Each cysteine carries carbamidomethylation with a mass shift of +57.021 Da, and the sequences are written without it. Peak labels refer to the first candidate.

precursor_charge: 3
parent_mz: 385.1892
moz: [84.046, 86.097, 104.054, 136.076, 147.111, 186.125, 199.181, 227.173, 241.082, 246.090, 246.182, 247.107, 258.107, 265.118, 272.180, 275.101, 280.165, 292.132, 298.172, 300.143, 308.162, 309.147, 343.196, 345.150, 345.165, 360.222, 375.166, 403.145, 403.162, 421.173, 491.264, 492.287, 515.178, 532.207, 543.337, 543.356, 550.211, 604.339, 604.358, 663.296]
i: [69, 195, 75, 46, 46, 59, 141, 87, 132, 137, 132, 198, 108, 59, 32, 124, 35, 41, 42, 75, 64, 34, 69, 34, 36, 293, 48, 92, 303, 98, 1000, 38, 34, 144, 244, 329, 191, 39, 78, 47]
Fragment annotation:
m/z 147.111: y1 +K
m/z 246.182: y2 +V
m/z 360.222: y3 +N
m/z 491.264: y4 +M
m/z 604.358: y5 +L
m/z 421.173: b3 +EYQ
m/z 550.211: b4 +E
m/z 663.296: b5 +L
m/z 343.196: y3-NH3
m/z 275.101: b2-H2O
m/z 403.162: b3-H2O
m/z 532.207: b4-H2O
m/z 265.118: a2
m/z 246.090: internal MN
m/z 258.107: internal QE
m/z 84.046: immonium E-H2O
m/z 86.097: immonium L/I
m/z 104.054: immonium M
m/z 136.076: immonium Y
Suggested sequence: EYQELMNVK, probability 99%
Mods: none
Formula: C50H80N12O17S
Monoisotopic mass: 1152.5485 Da
Mass error: -2.4 ppm
Residues whose order the peaks leave open: E1-Q3

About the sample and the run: The sample analysed here came from Homo sapiens. Recorded for this sample: material: induced pluripotent stem cells; strain: 32R1-P32. Proteins were subjected to digestion with trypsin. Acquired on TripleTOF 5600.